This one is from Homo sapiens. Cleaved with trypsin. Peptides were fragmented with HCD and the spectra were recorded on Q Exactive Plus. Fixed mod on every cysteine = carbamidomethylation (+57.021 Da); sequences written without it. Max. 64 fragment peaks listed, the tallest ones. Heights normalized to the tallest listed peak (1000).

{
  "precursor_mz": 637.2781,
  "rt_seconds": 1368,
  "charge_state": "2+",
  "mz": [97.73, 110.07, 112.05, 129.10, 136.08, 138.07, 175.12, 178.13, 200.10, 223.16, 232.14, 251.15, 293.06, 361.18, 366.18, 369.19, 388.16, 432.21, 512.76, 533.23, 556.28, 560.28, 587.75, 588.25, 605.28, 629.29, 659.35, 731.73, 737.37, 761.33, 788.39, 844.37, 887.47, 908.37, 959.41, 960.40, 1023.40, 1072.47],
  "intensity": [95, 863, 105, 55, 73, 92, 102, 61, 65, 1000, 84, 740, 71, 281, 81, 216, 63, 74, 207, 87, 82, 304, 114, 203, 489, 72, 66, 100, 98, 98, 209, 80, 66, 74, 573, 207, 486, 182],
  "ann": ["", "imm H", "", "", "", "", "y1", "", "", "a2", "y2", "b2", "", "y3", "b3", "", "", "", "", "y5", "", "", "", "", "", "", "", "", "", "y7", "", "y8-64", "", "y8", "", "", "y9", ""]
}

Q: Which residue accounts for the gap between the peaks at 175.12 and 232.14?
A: Here the gap is 57.02, a match for glycine (G) with its residue mass of 57.02.

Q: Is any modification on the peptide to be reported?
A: Yes. Reportable: oxidation on M4.

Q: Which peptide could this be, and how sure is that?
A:
1. HIDM(ox)VEGDEGR	99%

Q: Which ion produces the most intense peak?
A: The identity of the m/z 223.16 peak is a2: the first 2 residues (HI), charge 1+, minus CO.

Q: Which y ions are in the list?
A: y1, y2, y3, y5, y7, y8 and y9.

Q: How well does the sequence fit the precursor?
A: Taking 637.2775 as the calculated m/z, the error equals +0.9 ppm.